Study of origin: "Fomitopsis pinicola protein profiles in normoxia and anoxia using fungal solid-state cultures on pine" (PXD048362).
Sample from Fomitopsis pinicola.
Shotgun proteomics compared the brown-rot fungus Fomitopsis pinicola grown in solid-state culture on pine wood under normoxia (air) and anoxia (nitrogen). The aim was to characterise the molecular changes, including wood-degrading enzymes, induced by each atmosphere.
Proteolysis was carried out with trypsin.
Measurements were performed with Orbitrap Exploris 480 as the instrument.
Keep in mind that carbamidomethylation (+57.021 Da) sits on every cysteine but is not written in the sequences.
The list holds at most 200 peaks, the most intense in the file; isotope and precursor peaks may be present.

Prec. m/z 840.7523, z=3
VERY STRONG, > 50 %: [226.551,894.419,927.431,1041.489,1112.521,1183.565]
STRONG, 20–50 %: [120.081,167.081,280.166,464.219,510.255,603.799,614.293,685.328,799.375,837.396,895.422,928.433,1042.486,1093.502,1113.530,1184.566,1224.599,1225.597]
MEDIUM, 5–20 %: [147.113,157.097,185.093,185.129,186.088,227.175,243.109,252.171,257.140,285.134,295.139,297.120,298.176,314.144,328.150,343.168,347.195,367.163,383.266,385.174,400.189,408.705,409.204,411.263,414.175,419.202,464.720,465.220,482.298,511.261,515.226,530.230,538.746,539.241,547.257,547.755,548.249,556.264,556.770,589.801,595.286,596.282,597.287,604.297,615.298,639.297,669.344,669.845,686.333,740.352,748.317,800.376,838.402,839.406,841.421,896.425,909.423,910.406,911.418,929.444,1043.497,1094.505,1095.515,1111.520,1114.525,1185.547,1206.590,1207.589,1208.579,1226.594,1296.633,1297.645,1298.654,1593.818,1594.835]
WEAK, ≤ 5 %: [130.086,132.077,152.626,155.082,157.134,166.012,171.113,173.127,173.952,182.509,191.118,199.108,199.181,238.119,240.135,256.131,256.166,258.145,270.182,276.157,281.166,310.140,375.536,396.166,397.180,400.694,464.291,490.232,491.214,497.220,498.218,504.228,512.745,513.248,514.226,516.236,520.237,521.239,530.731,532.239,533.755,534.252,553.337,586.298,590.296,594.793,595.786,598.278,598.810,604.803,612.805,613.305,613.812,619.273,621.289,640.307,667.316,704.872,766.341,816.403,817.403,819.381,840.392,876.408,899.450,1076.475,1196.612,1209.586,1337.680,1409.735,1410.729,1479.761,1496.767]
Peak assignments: 147.113 y1, 276.157 y2, 347.195 y3, 510.255 y4, 639.297 y5, 740.352 y6, 837.396 y7, 419.202 y7++, 894.419 y8, 1041.489 y9, 1112.521 y10, 1183.565 y11, 1296.633 y12, 1409.735 y13, 1496.767 y14, 1593.818 y15, 285.134 b2, 414.175 b3, 515.226 b4, 614.293 b5, 685.328 b6, 343.168 b6++, 799.375 b7, 400.189 b7++, 927.431 b8, 464.219 b8++, 512.745 b9++, 1111.520 b10, 556.264 b10++, 1224.599 b11, 612.805 b11++, 1337.680 b12, 669.344 b12++, 704.872 b13++, 1479.761 b14, 130.086 y1-NH3, 258.145 y2-H2O, 621.289 y5-H2O, 819.381 y7-H2O, 876.408 y8-H2O, 548.249 y10-NH3++, 396.166 b3-H2O, 497.220 b4-H2O, 596.282 b5-H2O, 667.316 b6-H2O, 909.423 b8-H2O, 910.406 b8-NH3, 504.228 b9-NH3++, 1093.502 b10-H2O, 547.257 b10-H2O++, 1206.590 b11-H2O, 603.799 b11-H2O++, 257.140 a2, 586.298 a5, 1196.612 a11, 155.082 internal GP, 157.097 internal PS-CO, 157.134 internal IA-CO, 167.081 internal PS-H2O, 171.113 internal VA, 185.093 internal PS, 185.129 internal IA, 186.088 internal AN, 199.108 internal PT, 199.181 internal LI-CO, 227.175 internal LI, 238.119 internal GPT-H2O, 243.109 internal NQ, 256.131 internal GPT, 256.166 internal IAA, 280.166 internal PSL-H2O, 298.176 internal PSL, 310.140 internal PTE-H2O, 314.144 internal ANQ, 328.150 internal PTE, 385.174 internal GPTE, 411.263 internal PSLI, 482.298 internal PSLIA, 491.214 internal PTEY, 553.337 internal PSLIAA, 120.081 imm F, 281.166 internal PSL-H2O isotope, 400.694 b7++ isotope, 464.720 b8++ isotope, 465.220 b8++ 2nd isotope, 511.261 y4 isotope, 513.248 b9++ isotope, 547.755 b10-H2O++ isotope, 556.770 b10++ isotope, 597.287 b5-H2O isotope, 604.297 b11-H2O++ isotope, 604.803 b11-H2O++ 2nd isotope, 613.305 b11++ isotope, 613.812 b11++ 2nd isotope, 615.298 b5 isotope, 640.307 y5 isotope, 669.845 b12++ isotope, 686.333 b6 isotope, 800.376 b7 isotope, 838.402 y7 isotope, 839.406 y7 2nd isotope, 895.422 y8 isotope, 896.425 y8 2nd isotope, 928.433 b8 isotope, 929.444 b8 2nd isotope, 1042.486 y9 isotope, 1043.497 y9 2nd isotope, 1094.505 b10-H2O isotope, 1095.515 b10-H2O 2nd isotope, 1113.530 y10 isotope, 1114.525 y10 2nd isotope, 1184.566 y11 isotope, 1207.589 b11-H2O isotope, 1225.597 b11 isotope, 1226.594 b11 2nd isotope, 1297.645 y12 isotope, 1298.654 y12 2nd isotope, 1410.729 y13 isotope, 1594.835 y15 isotope
Best hit: HFETVANQPSLIAAFGPTEYAEK
Confidence in the match: near certain
Error: +0.7 ppm | Backbone bonds with an ion: 21 of 22 | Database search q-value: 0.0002 | Order not shown by the fragments: H1-F2